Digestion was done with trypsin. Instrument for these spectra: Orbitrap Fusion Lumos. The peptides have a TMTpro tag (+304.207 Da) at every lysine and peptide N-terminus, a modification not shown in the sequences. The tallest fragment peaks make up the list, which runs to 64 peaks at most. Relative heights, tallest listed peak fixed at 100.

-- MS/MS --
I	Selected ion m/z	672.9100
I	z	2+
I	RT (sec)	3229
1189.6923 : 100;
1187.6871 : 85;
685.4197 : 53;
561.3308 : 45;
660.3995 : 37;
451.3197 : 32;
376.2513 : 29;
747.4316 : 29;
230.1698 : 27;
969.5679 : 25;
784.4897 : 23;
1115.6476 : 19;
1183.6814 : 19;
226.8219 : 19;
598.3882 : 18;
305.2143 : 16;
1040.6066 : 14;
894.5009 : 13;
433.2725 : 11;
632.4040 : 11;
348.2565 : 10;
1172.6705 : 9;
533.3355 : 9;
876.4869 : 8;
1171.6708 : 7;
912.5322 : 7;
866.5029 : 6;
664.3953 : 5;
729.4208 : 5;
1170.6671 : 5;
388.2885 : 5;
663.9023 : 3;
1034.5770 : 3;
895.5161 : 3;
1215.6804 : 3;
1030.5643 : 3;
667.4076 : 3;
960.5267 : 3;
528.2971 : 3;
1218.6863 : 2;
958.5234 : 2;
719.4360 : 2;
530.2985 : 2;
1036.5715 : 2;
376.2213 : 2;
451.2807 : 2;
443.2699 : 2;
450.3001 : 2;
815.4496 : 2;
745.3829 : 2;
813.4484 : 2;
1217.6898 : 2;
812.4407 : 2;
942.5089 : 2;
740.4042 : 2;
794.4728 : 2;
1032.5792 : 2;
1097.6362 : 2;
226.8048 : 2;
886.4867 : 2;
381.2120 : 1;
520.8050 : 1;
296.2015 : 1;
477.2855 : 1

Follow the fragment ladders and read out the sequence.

At charge 2+, a precursor m/z of 672.9100 gives a neutral mass of 1343.805 Da.

The y ladder begins at 19.018 (water plus a proton) and is read from the C-terminus:
y1 451.3197: +432.3019 = K(+304.21)
y2 598.3882: +147.0685 = F
y3 685.4197: +87.0315 = S
y4 784.4897: +99.0700 = V
y6 969.5679: +185.0782 = a gap, perhaps A + N, or G + Q
Interval from the last y ion to the full peptide (MH+): 375.24 = A with the terminal +304.21

For the b series, read from the N-terminus and start from a proton (1.007):
b1 376.2513: +375.2440 = A with the terminal +304.21
b2 433.2725: +57.0212 = G
b3 561.3308: +128.0583 = Q
b4 660.3995: +99.0687 = V
b5 747.4316: +87.0321 = S
b6 894.5009: +147.0693 = F
(MH+ - H2O) less the final b ion: 432.30 = K(+304.21)

Match: AGQVSFK, calculated mass 1343.806 Da.

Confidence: near certain, 99%
Peaks accounted for: intact tag at 305.2143, a1 at 348.2565, b1 at 376.2513, b2 at 433.2725, y1 at 451.3197, a3 at 533.3355, b3 at 561.3308, y2 at 598.3882, a4 at 632.4040, b4 at 660.3995, parent-H2O^2+ at 663.9023, parent-NH3^2+ at 664.3953, y3-H2O at 667.4076, y3 at 685.4197, a5 at 719.4360, b5-H2O at 729.4208, b5 at 747.4316, y4 at 784.4897, a6 at 866.5029, b6-H2O at 876.4869, b6 at 894.5009, y5-NH3 at 895.5161, y6 at 969.5679